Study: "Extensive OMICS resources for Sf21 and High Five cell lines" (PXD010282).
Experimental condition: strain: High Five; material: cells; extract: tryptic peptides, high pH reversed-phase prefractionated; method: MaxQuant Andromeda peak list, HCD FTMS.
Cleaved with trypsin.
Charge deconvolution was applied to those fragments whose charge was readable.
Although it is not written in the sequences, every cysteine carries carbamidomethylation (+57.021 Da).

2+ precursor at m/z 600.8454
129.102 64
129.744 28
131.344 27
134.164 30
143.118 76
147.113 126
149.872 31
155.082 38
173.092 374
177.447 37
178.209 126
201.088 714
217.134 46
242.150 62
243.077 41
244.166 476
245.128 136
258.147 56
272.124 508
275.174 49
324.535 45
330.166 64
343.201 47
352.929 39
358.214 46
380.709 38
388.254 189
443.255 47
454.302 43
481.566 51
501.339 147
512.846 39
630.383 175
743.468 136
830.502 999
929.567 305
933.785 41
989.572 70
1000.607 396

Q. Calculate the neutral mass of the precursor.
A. 1199.676 Da = 2 × (m/z − 1.00728).

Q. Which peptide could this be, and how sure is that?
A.
- AEAVSLEILQK 99%

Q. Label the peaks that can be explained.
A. [(129.10, "y1-H2O"), (147.11, "y1"), (173.09, "a2"), (201.09, "b2"), (242.15, "internal-LQ"), (258.15, "y2-NH3"), (272.12, "b3"), (275.17, "y2"), (330.17, "internal-SLE"), (388.25, "y3"), (501.34, "y4"), (630.38, "y5"), (743.47, "y6"), (830.50, "y7"), (929.57, "y8"), (1000.61, "y9")]

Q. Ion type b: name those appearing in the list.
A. b2 and b3.

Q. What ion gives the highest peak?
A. The signal at m/z 830.502 corresponds to y7, namely the last 7 residues (SLEILQK), charge 1+.